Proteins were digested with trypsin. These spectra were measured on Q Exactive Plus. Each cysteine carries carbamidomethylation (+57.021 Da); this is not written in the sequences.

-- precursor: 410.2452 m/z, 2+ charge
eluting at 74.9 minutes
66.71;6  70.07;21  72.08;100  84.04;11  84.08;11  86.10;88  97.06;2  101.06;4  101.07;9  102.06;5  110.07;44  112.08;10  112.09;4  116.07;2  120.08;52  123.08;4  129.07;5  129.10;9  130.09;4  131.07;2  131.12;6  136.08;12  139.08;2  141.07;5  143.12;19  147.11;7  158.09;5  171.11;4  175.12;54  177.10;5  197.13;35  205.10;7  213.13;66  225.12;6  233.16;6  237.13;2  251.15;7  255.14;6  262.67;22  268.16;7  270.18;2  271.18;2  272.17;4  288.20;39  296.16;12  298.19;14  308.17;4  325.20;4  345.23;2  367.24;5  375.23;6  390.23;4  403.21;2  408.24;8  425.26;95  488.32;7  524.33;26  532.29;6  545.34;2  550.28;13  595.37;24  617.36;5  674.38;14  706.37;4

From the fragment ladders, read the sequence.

Neutral mass 818.476 Da (precursor m/z 410.2452, 2+).

In the y series, reading runs from the C-terminus and begins at water plus a proton (19.018):
y1 175.12: +156.10 = R
y2 288.20: +113.08 = L/I
y3 425.26: +137.06 = H
y4 524.33: +99.07 = V
y5 595.37: +71.04 = A
Gap from the last y ion to MH+: 224.11 = a gap (residues unknown)

From the N-terminus, the b series, with one proton (1.007) as its origin:
b(n) 225.12: +224.11 = a gap (residues unknown)
b(n) 296.16: +71.04 = A
b(n) 532.29: +236.13 = possibly H + V (order not shown)
The whole peptide (MH+ - H2O) lies 269.18 above the last b ion, matching possibly L/I + R (order not shown)

What the steps support is (224.11 Da)AVHLR; they leave the rest open. L = Leu or Ile.

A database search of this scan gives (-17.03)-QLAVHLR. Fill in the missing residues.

224.11 Da is (-17.03)-QL, whose residues add up to 224.116.
The whole peptide comes to 818.476 Da, against 818.476 measured.

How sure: 0.99
Peak annotations:
175.12,y1
288.20,y2
425.26,y3
524.33,y4
262.67,y4²⁺
595.37,y5
298.19,y5²⁺
225.12,b2
296.16,b3
532.29,b5
158.09,y1-NH3
271.18,y2-NH3
408.24,y3-NH3
84.04,a1
197.13,a2
268.16,a3
143.12,int AV-CO
171.11,int AV
237.13,int VH
251.15,int HL
308.17,int AVH
72.08,immonium V
86.10,immonium L/I
101.07,immonium Q
110.07,immonium H
112.09,immonium R-NH3